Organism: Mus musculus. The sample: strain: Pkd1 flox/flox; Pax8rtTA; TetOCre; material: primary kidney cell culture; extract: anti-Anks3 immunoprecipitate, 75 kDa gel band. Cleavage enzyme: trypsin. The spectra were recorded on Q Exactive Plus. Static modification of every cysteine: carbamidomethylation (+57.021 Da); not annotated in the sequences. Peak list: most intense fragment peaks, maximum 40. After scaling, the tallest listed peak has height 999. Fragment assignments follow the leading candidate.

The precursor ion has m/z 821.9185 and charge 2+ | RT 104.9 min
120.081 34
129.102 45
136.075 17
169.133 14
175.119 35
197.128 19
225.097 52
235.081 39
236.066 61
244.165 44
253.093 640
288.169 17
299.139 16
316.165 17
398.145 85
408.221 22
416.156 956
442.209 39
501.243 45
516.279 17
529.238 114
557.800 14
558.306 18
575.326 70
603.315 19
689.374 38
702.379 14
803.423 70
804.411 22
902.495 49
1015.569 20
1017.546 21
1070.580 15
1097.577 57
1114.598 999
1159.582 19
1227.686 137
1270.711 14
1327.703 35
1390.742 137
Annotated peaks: imm. F (120.08), imm. Y (136.08), int PV-CO (169.13), y1 (175.12), int PV (197.13), a2 (225.10), b2-H2O (235.08), b2 (253.09), b3-H2O (398.15), b3 (416.16), a4 (501.24), b4 (529.24), y10++ (557.80), y5-NH3 (558.31), y5 (575.33), y6 (689.37), y9 (1017.55), y10-NH3 (1097.58), y10 (1114.60), y11 (1227.69), y12 (1390.74)
Likeliest peptide: DHYIPNTLNPVFGR (prob. 99%)
Modifications: none
Mass error: -2.4 ppm
Intensity explained: 86%
Cleavages seen: 7 of 13
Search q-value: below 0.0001
Source protein: Myoferlin (Myof, Q69ZN7)
Residues: 1578-1591
Neutral mass: 1641.822 Da
Order not shown by the fragments: D1-H2, N6-L8, P10-G13